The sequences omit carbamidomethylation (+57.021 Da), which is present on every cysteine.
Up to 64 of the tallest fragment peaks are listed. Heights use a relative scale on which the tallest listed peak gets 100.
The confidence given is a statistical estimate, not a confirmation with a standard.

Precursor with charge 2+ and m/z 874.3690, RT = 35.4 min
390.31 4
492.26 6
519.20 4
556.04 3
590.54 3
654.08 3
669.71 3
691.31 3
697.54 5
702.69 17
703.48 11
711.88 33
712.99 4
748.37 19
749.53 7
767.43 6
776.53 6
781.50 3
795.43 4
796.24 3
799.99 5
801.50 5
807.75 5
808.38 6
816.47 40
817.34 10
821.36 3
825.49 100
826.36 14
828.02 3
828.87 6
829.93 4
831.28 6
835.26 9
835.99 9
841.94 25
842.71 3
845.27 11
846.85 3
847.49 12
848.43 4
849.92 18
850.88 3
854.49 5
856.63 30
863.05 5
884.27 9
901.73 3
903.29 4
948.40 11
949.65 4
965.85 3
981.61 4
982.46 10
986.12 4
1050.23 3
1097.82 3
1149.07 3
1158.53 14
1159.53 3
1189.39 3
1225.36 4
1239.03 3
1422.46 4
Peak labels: 825.49 (prec-H3PO4^2+), 711.88 (y13^2+), 748.37 (y7), 1158.53 (y11 or b11), 847.49 (y8), 948.40 (y9), 982.46 (b9-H2O), 749.53 (y7 isotope), 492.26 (b5-H3PO4), 390.31 (y3), 519.20 (y4), 848.43 (y8 isotope), 795.43 (y14^2+), 691.31 (y6)
Match: ASS(ph)PS(ph)PLTVGTAESQR
Chance of being right: 90%
Also possible: AS(ph)SPS(ph)PLTVGTAESQR (5%)
Modifications: phosphorylation on S3 and phosphorylation on S5; Elemental formula: C65H112N20O32P2; Precursor error: +0.4 ppm; Bond coverage: 8 of 15; From protein: mRNA-decapping enzyme 1A (Dcp1a, Q91YD3); Species: Mus musculus; Order not shown by the fragments: A1-S2, P4-L7, T11-A12, S14-R16

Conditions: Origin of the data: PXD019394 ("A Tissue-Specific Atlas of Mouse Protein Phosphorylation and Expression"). Sample species: Mus musculus. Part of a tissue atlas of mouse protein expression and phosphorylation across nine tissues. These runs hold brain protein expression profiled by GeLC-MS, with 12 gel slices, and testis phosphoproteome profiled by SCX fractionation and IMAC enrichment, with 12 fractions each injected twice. Sample conditions: run type: fraction series; material: testis; extract: phosphopeptides, SCX-IMAC enrichment; fraction: 2. Proteolysis: trypsin. The instrument in this experiment was LTQ Orbitrap; ions were fragmented by CID. MS2 resolution: low (0.5 m/z tolerance).